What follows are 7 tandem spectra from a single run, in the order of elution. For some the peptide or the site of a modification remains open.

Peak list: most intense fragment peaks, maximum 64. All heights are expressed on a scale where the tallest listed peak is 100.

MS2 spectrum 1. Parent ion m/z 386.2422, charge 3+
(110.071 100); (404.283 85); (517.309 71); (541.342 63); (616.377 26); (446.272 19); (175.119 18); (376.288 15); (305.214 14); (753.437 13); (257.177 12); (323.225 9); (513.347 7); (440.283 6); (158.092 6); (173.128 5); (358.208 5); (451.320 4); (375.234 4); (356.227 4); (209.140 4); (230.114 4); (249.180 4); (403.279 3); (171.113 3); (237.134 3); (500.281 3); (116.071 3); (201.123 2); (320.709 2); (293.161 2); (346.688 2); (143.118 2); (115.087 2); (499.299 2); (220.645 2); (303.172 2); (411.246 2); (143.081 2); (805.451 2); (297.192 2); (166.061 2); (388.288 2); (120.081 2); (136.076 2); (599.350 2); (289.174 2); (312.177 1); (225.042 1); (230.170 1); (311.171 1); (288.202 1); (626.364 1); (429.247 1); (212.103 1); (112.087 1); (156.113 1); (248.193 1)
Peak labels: y1+ = 175.12, y2+ = 288.20, y3+ = 375.23, y4+ = 446.27, y5+ = 517.31, y6+ = 616.38, y7+ = 753.44, b1+ = 404.28, b2+ = 541.34, b3++ = 320.71, b4++ = 356.23, y1-NH3+ = 158.09, y3-NH3+ = 358.21, y4-NH3+ = 429.25, y5-H2O+ = 499.30, y5-NH3+ = 500.28, y6-NH3+ = 599.35, a1+ = 376.29, a2+ = 513.35, int(AA-CO) = 115.09, int(AA) = 143.08, int(VA-CO) = 143.12, int(VA) = 171.11, int(SL-CO) = 173.13, int(SL) = 201.12, int(HV-CO) = 209.14, int(AAS-H2O) = 212.10, int(AAS) = 230.11, int(HV) = 237.13, imm. H = 110.07, imm. R-NH3 = 112.09, cleaved tag = 305.21
Top candidate: [+304.2071]-VHVAASLR
Estimated confidence: secure, 99%
Error: -0.1 ppm
Stretches of unproven order: none

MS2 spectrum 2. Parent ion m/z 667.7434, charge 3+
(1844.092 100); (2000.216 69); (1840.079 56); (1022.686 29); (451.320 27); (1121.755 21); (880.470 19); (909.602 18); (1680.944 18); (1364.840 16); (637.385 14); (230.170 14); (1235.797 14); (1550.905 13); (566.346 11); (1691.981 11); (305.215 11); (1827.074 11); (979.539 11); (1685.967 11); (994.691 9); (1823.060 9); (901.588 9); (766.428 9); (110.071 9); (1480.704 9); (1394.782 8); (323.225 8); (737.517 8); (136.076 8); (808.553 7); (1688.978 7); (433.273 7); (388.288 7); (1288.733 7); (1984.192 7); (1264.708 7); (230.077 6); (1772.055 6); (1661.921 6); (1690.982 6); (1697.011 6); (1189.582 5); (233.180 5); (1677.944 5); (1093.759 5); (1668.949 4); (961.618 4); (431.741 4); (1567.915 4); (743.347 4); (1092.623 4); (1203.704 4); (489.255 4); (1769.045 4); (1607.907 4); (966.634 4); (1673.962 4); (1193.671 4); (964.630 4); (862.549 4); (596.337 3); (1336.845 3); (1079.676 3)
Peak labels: y1+ = 451.32, y2+ = 566.35, y3+ = 637.39, y4+ = 766.43, y5+ = 880.47, y6+ = 979.54, y7+ = 1092.62, y8+ = 1193.67, y9+ = 1264.71, b1+ = 737.52, b2+ = 808.55, b3+ = 909.60, b4+ = 1022.69, b5+ = 1121.76, b6+ = 1235.80, b7+ = 1364.84, b9+ = 1550.91, a4+ = 994.69, a5+ = 1093.76, a7+ = 1336.85, cleaved tag = 305.22
Top candidate: [+304.2071]-K[+304.2071]ATLVNEADK[+304.2071]
Estimated confidence: secure, 99%
Error: -0.2 ppm
Stretches of unproven order: none

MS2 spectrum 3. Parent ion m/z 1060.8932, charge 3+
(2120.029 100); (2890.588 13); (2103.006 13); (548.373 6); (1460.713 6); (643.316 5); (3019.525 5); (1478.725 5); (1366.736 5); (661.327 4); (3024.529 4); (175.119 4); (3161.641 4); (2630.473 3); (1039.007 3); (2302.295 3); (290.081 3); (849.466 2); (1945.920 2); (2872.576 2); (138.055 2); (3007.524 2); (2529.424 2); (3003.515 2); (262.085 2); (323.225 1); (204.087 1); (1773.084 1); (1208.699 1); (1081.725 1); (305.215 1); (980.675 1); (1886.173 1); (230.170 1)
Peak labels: y2+ = 548.37, y3+ = 980.68, y4+ = 1081.73, cleaved tag = 305.22
Top candidate: [+304.2071]-C[+57.0215]EPYTNLC[+57.0215]QEIYSHTK[+304.2071]PK[+304.2071]
Estimated confidence: uncertain, 60%
Lower-ranked matches: none of these, uncertain, 40%

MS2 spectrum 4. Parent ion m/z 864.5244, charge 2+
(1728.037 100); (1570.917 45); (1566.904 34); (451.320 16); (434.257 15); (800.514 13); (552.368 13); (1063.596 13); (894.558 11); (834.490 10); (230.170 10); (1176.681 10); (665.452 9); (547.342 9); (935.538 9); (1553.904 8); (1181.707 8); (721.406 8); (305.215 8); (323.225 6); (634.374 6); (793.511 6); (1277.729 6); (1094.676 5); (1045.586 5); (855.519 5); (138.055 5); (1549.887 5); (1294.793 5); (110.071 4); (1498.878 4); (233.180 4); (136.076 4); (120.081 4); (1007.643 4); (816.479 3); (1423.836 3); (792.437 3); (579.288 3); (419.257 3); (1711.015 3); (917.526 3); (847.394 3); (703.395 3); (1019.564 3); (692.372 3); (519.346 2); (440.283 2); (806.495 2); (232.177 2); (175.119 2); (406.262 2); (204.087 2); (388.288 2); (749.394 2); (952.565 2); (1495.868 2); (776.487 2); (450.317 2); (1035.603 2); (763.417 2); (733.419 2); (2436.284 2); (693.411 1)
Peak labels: y1+ = 451.32, y2+ = 552.37, y3+ = 665.45, y4+ = 793.51, y5+ = 894.56, y6+ = 1007.64, y7+ = 1094.68, y8+ = 1181.71, y9+ = 1294.79, b1+ = 434.26, b2+ = 547.34, b3+ = 634.37, b4+ = 721.41, b5+ = 834.49, b6+ = 935.54, b7+ = 1063.60, b8+ = 1176.68, b9+ = 1277.73, y4-NH3+ = 776.49, b4-H2O+ = 703.40, b5-H2O+ = 816.48, b6-H2O+ = 917.53, b7-H2O+ = 1045.59, a1+ = 406.26, a2+ = 519.35, a4+ = 693.41, a5+ = 806.50, a7+ = 1035.60, prec-H2O++ = 855.52, prec+ = 1728.04, cleaved tag = 305.22
Top candidate: [+304.2071]-EISSLTQLTK[+304.2071]
Estimated confidence: secure, 99%
Error: +1.0 ppm
Stretches of unproven order: none

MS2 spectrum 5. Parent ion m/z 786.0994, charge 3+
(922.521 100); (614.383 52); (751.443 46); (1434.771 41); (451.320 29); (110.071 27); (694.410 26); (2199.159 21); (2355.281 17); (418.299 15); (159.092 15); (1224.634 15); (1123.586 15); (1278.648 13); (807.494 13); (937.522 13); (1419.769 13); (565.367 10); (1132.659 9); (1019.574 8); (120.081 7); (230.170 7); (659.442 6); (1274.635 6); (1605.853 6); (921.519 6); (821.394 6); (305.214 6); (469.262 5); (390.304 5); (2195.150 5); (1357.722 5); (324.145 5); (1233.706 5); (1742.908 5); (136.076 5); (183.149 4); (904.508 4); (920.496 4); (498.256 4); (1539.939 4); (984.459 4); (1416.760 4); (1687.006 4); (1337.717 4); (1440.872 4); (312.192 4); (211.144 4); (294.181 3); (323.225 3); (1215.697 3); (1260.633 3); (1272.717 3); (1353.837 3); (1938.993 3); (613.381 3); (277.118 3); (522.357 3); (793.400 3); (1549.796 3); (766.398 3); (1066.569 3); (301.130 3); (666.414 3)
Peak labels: y1+ = 451.32, y2+ = 614.38, y3+ = 751.44, y4+ = 937.52, y4++ = 469.26, y5+ = 1066.57, y6+ = 1123.59, y7+ = 1224.63, y8+ = 1337.72, y9+ = 1434.77, y10+ = 1549.80, y13+ = 1938.99, b1+ = 418.30, b2+ = 565.37, b3+ = 694.41, b4+ = 807.49, b5+ = 922.52, b6+ = 1019.57, b7+ = 1132.66, b8+ = 1233.71, b10+ = 1419.77, b11+ = 1605.85, b12+ = 1742.91, y4-NH3+ = 920.50, y9-H2O+ = 1416.76, y10-H2O++ = 766.40, b5-H2O+ = 904.51, b8-H2O+ = 1215.70, b9-H2O+ = 1272.72, a1+ = 390.30, a3+ = 666.41, int(PL-CO) = 183.15, int(PL) = 211.14, int(FE) = 277.12, int(PLT-H2O) = 294.18, int(HY) = 301.13, int(PLT) = 312.19, int(WH) = 324.15, int(PLTGE) = 498.26, imm. H = 110.07, imm. F = 120.08, imm. Y = 136.08, imm. W = 159.09, cleaved tag = 305.21
Top candidate: [+304.2071]-LFELDPLTGEWHYK[+304.2071]
Estimated confidence: secure, 99%
Error: +0.2 ppm
Stretches of unproven order: none

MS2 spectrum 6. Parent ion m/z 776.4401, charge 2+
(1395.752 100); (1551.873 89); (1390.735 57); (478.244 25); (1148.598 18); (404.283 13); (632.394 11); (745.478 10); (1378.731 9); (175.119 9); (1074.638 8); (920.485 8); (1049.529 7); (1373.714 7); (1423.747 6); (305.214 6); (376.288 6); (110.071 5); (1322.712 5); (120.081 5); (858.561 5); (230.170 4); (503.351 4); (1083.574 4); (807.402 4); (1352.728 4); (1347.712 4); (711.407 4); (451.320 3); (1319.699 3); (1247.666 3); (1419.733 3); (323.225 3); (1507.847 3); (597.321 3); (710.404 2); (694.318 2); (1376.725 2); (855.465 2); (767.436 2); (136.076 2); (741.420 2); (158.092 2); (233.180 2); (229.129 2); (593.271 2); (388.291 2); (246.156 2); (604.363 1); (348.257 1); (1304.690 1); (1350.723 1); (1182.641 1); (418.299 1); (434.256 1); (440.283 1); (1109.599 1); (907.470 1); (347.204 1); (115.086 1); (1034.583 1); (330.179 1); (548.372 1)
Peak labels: y1+ = 175.12, y2+ = 246.16, y3+ = 347.20, y4+ = 478.24, y5+ = 593.27, y6+ = 694.32, y7+ = 807.40, y8+ = 920.49, y9+ = 1049.53, y10+ = 1148.60, b1+ = 404.28, b2+ = 503.35, b3+ = 632.39, b4+ = 745.48, b5+ = 858.56, b7+ = 1074.64, y1-NH3+ = 158.09, y2-NH3+ = 229.13, y3-NH3+ = 330.18, a1+ = 376.29, prec-H2O++ = 767.44, prec+ = 1551.87, cleaved tag = 305.21
Top candidate: [+304.2071]-VVEILTDMTAR
Estimated confidence: secure, 99%
Error: -0.4 ppm
Stretches of unproven order: none

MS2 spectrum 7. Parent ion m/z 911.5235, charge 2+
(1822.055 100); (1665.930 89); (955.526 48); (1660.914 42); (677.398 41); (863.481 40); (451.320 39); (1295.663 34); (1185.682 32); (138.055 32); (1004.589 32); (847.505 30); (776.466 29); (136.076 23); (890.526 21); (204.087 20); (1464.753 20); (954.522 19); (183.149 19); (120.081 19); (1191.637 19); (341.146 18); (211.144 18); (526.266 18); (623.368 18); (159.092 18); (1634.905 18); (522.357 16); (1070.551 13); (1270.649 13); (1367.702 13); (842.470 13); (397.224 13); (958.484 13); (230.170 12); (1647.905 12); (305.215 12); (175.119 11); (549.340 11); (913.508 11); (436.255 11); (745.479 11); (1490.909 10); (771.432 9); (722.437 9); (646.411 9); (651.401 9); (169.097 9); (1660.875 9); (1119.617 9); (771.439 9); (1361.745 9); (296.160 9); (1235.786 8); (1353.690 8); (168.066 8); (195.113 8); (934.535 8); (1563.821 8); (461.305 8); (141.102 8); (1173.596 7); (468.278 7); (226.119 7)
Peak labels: y1+ = 175.12, y8+ = 1004.59, y9+ = 1119.62, y11+ = 1361.75, b2+ = 461.31, imm. F = 120.08, cleaved tag = 305.22
Top candidate: [+304.2071]-GVLEDIQLNLFTR
Estimated confidence: probable, 90%
Error: +0.2 ppm
Stretches of unproven order: G1-V2, L3-E4, I6-T12

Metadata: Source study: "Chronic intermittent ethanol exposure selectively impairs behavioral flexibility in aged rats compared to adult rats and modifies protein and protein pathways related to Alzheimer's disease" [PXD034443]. The sample derives from Rattus norvegicus. Conditions of this sample: material: hippocampus; time: young adult (8 weeks old at start); tmt mix: ethanol gavage and water gavage rats; fraction: 9. Cleavage enzyme: trypsin. The peptides were measured on Q Exactive HF.